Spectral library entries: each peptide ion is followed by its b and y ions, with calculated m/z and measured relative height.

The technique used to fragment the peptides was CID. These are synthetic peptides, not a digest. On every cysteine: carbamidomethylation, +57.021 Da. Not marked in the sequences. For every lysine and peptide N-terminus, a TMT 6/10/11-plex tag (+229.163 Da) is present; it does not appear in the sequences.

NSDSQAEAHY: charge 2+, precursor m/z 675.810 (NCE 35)
319.140 ... 190 <y2>
344.213 ... 20 <b1>
390.177 ... 110 <y3>
431.245 ... 10 <b2>
519.220 ... 30 <y4>
546.272 ... 260 <b3>
585.273 ... 519 <b9++>
590.257 ... 30 <y5>
633.304 ... 30 <b4>
761.363 ... 130 <b5>
805.348 ... 150 <y7>
832.400 ... 120 <b6>
961.442 ... 470 <b7>
1007.406 ... 20 <y9>
1032.479 ... 999 <b8>

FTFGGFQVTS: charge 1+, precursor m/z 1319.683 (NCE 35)
377.239 ... 20 <b1>
434.225 ... 10 <y4>
478.286 ... 50 <b2>
581.293 ... 20 <y5>
625.355 ... 110 <b3>
638.314 ... 10 <y6>
682.376 ... 110 <b4>
739.398 ... 160 <b5>
842.404 ... 20 <y8>
886.466 ... 290 <b6>
943.452 ... 20 <y9>
1014.525 ... 899 <b7>
1113.593 ... 999 <b8>
1214.641 ... 639 <b9>

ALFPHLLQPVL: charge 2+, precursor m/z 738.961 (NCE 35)
328.223 ... 120 <y3>
398.239 ... 190 <b5++>
414.291 ... 20 <b2>
454.781 ... 260 <b6++>
456.282 ... 30 <y4>
511.323 ... 230 <b7++>
561.360 ... 160 <b3>
575.353 ... 999 <b8++>
588.861 ... 20 <y10++>
623.879 ... 80 <b9++>
658.413 ... 10 <b4>
673.413 ... 380 <b10++>
682.450 ... 20 <y6>
795.471 ... 70 <b5>
908.556 ... 90 <b6>
916.561 ... 30 <y8>
1021.640 ... 170 <b7>
1149.698 ... 330 <b8>

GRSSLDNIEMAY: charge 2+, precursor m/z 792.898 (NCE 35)
423.238 ... 377 <b6++>
480.259 ... 131 <b7++>
536.801 ... 65 <b8++>
601.322 ... 999 <b9++>
666.843 ... 884 <b10++>
702.361 ... 868 <b11++>
730.441 ... 33 <b5>
740.328 ... 16 <y6>
845.468 ... 328 <b6>
959.511 ... 33 <b7>
1072.595 ... 65 <b8>
1201.637 ... 115 <b9>
1332.678 ... 33 <b10>
1403.715 ... 16 <b11>

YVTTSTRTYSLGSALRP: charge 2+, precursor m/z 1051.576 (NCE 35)
393.234 ... 90 <b1>
456.293 ... 10 <y4>
492.302 ... 70 <b2>
593.350 ... 40 <b3>
600.346 ... 20 <y6>
694.397 ... 50 <b4>
695.364 ... 20 <b10++>
713.430 ... 20 <y7>
751.906 ... 20 <b11++>
755.405 ... 20 <y14++>
780.417 ... 30 <b12++>
781.429 ... 30 <b5>
800.462 ... 30 <y8>
805.928 ... 30 <y15++>
823.933 ... 50 <b13++>
855.463 ... 40 <y16++>
859.452 ... 140 <b14++>
882.477 ... 20 <b6>
915.994 ... 160 <b15++>
963.526 ... 170 <y9>
994.044 ... 999 <b16++>
1038.578 ... 20 <b7>
1064.573 ... 60 <y10>
1139.626 ... 20 <b8>
1220.675 ... 10 <y11>
1302.689 ... 10 <b9>
1389.721 ... 10 <b10>
1502.805 ... 20 <b11>
1559.827 ... 20 <b12>
1646.859 ... 20 <b13>
1717.896 ... 20 <b14>
1830.980 ... 30 <b15>